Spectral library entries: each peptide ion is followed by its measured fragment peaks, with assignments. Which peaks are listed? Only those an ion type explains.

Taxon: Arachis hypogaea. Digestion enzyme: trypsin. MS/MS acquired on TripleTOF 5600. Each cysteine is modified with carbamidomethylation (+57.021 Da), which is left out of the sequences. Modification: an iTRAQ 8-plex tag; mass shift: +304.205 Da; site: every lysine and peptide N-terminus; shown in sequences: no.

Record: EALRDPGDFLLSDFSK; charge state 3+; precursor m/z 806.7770
1158.601|100 "b8"
2418.281|51 "precursor"
1305.672|29 "b9"
538.344|22 "y2"
1418.760|22 "b10"
434.251|19 "b1"
887.470|18 "y5"
685.413|18 "y3"
1733.889|18 "b13"
451.314|16 "y1"
889.507|15 "b5"
1531.837|14 "b11"
505.291|13 "b2"
872.471|11 "b5-NH3"
1000.549|8 "y6"
270.106|7 "int(DPG)"
Posterior probability: 99%